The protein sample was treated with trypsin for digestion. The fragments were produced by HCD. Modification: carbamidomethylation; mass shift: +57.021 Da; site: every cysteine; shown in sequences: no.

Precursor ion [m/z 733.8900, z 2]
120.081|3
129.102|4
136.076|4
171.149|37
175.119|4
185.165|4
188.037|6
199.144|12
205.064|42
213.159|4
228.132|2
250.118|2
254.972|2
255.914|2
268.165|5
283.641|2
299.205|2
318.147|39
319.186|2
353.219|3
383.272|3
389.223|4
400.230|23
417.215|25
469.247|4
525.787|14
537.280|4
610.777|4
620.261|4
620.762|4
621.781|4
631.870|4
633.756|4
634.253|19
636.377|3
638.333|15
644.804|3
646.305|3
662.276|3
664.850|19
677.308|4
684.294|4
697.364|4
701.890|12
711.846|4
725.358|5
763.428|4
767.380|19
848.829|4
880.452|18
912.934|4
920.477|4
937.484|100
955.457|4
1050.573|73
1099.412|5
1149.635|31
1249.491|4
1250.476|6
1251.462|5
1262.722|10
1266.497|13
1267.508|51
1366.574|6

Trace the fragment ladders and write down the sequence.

Precursor m/z 733.8900, charge 2+, neutral mass 1465.765 Da.

y ions, from the C-terminus, starting at water plus a proton (19.018):
y1 175.119: +156.101 = R
y? 400.230: +225.111 = a gap that may be P + Q (this step gives no order)
y? 537.280: +137.050 = H
y? 638.333: +101.053 = T
y? 767.380: +129.047 = E
y? 880.452: +113.072 = L/I
y? 937.484: +57.032 = G
y? 1050.573: +113.089 = L/I
y? 1149.635: +99.062 = V
y? 1262.722: +113.087 = L/I
Taking the last y ion from MH+ leaves 204.05 = a gap that may be G + M(+15.99) (this step gives no order)

From the N-terminus, the b series, with one proton (1.007) as its origin:
b2 205.064: +204.057 = a gap that may be G + M(+15.99) (this step gives no order)
b3 318.147: +113.083 = L/I
b4 417.215: +99.068 = V

Partial sequence: [204.057 Da]LVLGLETH[225.111 Da]R. Mass does not tell L from I, so L stands for either.

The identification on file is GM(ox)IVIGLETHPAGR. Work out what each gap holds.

204.057: GM(ox), 204.057 by calculation
225.111: PAG, 225.111 by calculation
Peptide mass: 1465.771 Da (calculated).

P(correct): 99%
Fragment assignments: 175.12 is y1, 400.23 is y4, 537.28 is y5, 638.33 is y6, 767.38 is y7, 880.45 is y8, 937.48 is y9, 469.25 is y9++, 1050.57 is y10, 525.79 is y10++, 1149.64 is y11, 1262.72 is y12, 631.87 is y12++, 205.06 is b2, 318.15 is b3, 417.22 is b4, 353.22 is b4-CH4SO, 389.22 is a4, 701.89 is precursor-CH4SO++, 185.17 is IV-CO internal, 213.16 is IV internal